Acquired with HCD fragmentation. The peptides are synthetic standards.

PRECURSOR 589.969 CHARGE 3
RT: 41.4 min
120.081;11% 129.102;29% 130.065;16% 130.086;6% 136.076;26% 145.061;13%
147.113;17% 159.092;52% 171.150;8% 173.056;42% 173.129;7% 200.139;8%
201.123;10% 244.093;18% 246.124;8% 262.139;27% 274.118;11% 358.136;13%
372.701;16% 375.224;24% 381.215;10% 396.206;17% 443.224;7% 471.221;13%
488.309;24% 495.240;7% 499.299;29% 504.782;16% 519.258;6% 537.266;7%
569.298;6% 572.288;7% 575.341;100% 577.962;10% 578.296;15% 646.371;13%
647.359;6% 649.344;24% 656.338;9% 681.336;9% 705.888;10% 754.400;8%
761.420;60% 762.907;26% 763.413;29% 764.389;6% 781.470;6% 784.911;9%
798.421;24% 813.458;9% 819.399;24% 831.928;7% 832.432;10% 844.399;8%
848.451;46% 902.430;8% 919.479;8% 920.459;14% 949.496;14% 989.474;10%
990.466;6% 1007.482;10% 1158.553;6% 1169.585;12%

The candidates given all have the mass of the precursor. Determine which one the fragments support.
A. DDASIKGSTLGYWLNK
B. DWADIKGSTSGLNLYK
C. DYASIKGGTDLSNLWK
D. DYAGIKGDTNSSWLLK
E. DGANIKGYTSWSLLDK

Answer: E, DGANIKGYTSWSLLDK. Matching the b and y ions to the spectrum gives 1 for A, 1 for B, 2 for C, 1 for D and 21 for E.

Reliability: 0.99
What each peak is: [(147.11, "y1+"), (262.14, "y2+"), (375.22, "y3+"), (488.31, "y4+"), (575.34, "y5+"), (761.42, "y6+"), (381.22, "y6++"), (848.45, "y7+"), (949.50, "y8+"), (1169.59, "y10+"), (649.34, "y11++"), (705.89, "y12++"), (762.91, "y13++"), (798.42, "y14++"), (173.06, "b2+"), (244.09, "b3+"), (358.14, "b4+"), (471.22, "b5+"), (656.34, "b7+"), (819.40, "b8+"), (1007.48, "b10+"), (129.10, "y1-H2O+"), (130.09, "y1-NH3+"), (372.70, "y6-NH3++"), (754.40, "y13-NH3++"), (902.43, "b9-H2O+"), (989.47, "b10-H2O+"), (495.24, "b10-H2O++"), (145.06, "a2+"), (443.22, "a5+"), (173.13, "internal SL-CO"), (201.12, "internal SL"), (246.12, "internal SW-CO"), (274.12, "internal SW"), (136.08, "Imm-Y"), (159.09, "Imm-W"), (763.41, "y13++ 13C")]